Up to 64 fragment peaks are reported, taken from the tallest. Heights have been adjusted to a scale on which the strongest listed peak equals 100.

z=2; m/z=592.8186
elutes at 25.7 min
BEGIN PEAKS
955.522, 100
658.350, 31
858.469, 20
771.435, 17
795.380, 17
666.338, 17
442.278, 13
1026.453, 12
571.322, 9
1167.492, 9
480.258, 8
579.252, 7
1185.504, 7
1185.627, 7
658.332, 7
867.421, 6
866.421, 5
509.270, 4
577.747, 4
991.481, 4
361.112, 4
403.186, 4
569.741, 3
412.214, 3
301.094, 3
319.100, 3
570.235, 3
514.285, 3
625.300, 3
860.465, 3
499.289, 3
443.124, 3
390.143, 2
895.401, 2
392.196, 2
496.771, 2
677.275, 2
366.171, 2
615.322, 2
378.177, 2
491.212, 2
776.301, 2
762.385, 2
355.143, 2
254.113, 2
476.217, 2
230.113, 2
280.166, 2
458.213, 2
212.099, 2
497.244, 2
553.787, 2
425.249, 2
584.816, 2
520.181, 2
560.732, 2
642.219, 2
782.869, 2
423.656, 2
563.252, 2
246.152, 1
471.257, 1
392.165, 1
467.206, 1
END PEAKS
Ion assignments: 442.278 (y4), 571.322 (y5 +E), 658.350 (y6 +S), 771.435 (y7 +L), 858.469 (y8 +S), 955.522 (y9 +P), 230.113 (b3 +TGA), 425.249 (y4-NH3), 509.270 (b6-H2O)
Putative peptide: TGAPSLSEPVAR [99%]
Modifications: none
Elemental formula: C50H85N15O18
Explained intensity: 50%
Bonds covered: 6 of 11
Species: Caulobacter vibrioides
Order taken from the database: T1-A3, P9-R12
Probably co-isolated: ASC(+57.02)AEWAYAR/2 at m/z 592.76, with 390.143 (b4), 480.258 (y4), 666.338 (y5), 776.301 (b7), 795.380 (y6), 866.421 (y7), 1026.453 (y8)

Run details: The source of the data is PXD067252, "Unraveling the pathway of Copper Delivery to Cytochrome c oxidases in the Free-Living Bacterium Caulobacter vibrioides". In terms of species, the sample is from Caulobacter vibrioides NA1000. Experimental condition: strain: NA1000; material: whole cells. Protein cleavage by trypsin. Measurements were performed with timsTOF Pro as the instrument.